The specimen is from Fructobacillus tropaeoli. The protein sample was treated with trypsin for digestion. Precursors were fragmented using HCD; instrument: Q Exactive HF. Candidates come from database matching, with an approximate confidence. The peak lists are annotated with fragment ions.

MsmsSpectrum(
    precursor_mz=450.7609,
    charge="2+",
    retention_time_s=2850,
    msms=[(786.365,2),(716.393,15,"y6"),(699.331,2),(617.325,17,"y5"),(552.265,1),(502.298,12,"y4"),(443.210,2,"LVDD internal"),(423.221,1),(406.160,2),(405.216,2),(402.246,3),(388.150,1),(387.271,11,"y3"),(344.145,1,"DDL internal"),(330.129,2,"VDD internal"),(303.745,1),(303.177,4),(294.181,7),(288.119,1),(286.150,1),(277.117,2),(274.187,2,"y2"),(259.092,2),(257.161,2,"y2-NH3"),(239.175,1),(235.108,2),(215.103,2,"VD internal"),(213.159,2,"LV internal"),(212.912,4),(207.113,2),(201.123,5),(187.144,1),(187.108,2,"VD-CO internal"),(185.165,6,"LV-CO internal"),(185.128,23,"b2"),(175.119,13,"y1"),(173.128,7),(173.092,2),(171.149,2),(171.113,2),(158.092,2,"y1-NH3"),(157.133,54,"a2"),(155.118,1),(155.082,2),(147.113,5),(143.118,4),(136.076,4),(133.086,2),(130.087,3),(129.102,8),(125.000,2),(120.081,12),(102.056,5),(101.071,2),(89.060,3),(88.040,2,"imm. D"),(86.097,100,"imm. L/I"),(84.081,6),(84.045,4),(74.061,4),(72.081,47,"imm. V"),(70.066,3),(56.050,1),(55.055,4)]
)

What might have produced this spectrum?
ALVDDLVR
Match confidence: high
Other candidates: none found